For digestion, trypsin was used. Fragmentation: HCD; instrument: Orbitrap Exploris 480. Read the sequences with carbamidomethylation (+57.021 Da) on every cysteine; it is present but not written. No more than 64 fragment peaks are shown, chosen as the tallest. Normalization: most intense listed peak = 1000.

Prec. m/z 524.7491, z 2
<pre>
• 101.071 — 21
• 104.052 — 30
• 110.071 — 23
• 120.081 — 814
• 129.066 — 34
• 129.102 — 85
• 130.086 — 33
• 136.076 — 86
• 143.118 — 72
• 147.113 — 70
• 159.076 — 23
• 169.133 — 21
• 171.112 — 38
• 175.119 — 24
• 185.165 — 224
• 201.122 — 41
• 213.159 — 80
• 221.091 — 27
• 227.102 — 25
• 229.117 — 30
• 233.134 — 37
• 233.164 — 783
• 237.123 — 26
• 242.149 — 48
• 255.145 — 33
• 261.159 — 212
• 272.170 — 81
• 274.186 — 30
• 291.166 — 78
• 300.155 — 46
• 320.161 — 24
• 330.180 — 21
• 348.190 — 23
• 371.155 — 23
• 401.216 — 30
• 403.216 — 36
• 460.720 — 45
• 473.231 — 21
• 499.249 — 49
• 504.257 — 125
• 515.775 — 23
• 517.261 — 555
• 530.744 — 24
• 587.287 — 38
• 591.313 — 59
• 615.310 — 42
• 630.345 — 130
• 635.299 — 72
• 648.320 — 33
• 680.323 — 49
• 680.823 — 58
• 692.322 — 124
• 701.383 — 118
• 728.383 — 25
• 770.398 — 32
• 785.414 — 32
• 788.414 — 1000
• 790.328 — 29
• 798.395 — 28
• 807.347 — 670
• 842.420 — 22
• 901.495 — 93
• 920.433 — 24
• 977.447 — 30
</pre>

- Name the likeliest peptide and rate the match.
  AGLN(+0.98)GMTMPR
Certainty: 0.99
Competing matches: none found

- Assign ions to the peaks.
  a2+ (101.07) | Imm-M (104.05) | b2+ (129.07) | y1+ (175.12) | b3+ (242.15) | y2-NH3+ (255.15) | y2+ (272.17) | y3+ (403.22) | y8++ (460.72) | y4+ (504.26) | y5+ (635.30) | y6+ (692.32) | y7-NH3+ (790.33) | y7+ (807.35) | y8+ (920.43) | y9+ (977.45)

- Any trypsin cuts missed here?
  No, none.

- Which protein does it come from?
  Acyl-CoA dehydrogenase (BT_1806, Q8A6S0, Bacteroides thetaiotaomicron), residues 101 to 110; number of other genes with the same peptide: 20.